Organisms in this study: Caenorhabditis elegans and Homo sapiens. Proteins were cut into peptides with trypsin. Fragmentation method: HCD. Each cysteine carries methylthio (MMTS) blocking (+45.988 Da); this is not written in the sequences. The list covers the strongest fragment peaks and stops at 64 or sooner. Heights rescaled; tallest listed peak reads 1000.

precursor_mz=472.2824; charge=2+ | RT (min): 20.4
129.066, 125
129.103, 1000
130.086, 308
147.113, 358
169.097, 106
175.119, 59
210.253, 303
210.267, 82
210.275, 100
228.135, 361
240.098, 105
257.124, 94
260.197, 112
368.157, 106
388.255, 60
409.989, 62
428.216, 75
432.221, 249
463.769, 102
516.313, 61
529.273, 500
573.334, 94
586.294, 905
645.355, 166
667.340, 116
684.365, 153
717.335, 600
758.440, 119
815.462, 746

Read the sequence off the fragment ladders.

From precursor m/z 472.2824 and charge 2+, the neutral mass comes to 942.550 Da.

y ions in order from the C-terminus, measured from water plus a proton (19.018):
y1 147.113: +128.095 = K
y2 260.197: +113.084 = L/I
y3 388.255: +128.058 = Q
y4 516.313: +128.058 = Q
y5 645.355: +129.042 = E
y6 758.440: +113.085 = L/I
y7 815.462: +57.022 = G
Final y -> MH+: 128.10 = K

Peptide matched to the spectrum: KGLEQQLK, computed mass 942.550 Da. Note that the steps do not separate L from I.

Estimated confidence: confident
Ion assignments: [(129.103, "y1-H2O"), (130.086, "y1-NH3"), (147.113, "y1"), (169.097, "b2-NH3"), (260.197, "y2"), (388.255, "y3"), (428.216, "int GLEQ"), (463.769, "p-NH3(2+)"), (516.313, "y4"), (645.355, "y5"), (667.340, "b6-NH3"), (684.365, "b6"), (758.440, "y6"), (815.462, "y7")]